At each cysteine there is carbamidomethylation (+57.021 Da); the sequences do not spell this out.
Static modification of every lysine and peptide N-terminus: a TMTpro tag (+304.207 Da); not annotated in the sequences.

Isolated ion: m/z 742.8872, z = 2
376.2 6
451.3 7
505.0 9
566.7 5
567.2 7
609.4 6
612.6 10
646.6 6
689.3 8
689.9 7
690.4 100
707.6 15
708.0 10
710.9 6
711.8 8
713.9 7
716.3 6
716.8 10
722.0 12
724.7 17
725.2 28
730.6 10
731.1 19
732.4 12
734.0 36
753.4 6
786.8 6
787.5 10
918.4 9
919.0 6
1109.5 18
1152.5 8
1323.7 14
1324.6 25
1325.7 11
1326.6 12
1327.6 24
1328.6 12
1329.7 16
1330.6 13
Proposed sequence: AFTEAAQESAR
Certainty: very likely, 90%
Alternatives: none found
Modified residues: only the fixed ones; Elemental formula: C57[13C]7H102N16[15N]2O22; Matched intensity: 21%; Bonds covered: 3 of 10; Species: Streptomyces formicae; Measured neutral mass: 1483.760 Da; Order taken from the database: F2-E4, A5-E8, S9-R11
Fragment annotation:
376.2 6 b(1)
451.3 7 ?
505.0 9 ?
566.7 5 ?
567.2 7 ?
609.4 6 ?
612.6 10 ?
646.6 6 ?
689.3 8 ?
689.9 7 ?
690.4 100 ?
707.6 15 ?
708.0 10 ?
710.9 6 ?
711.8 8 ?
713.9 7 ?
716.3 6 ?
716.8 10 ?
722.0 12 ?
724.7 17 ?
725.2 28 a(4)
730.6 10 ?
731.1 19 ?
732.4 12 y(7)
734.0 36 prec-H2O 2+
753.4 6 b(4)
786.8 6 ?
787.5 10 ?
918.4 9 ?
919.0 6 ?
1109.5 18 y(10)
1152.5 8 b(8)
1323.7 14 ?
1324.6 25 ?
1325.7 11 ?
1326.6 12 ?
1327.6 24 ?
1328.6 12 ?
1329.7 16 ?
1330.6 13 ?

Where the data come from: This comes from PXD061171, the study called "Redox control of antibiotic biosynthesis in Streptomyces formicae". The sample comes from Streptomyces formicae. Sample conditions: material: whole-cell biomass; medium: SFM agar; time: 5 days growth. Digestion was done with trypsin. Precursors were fragmented using CID; instrument: Orbitrap Eclipse. Fragment m/z values are accurate only to about 0.5.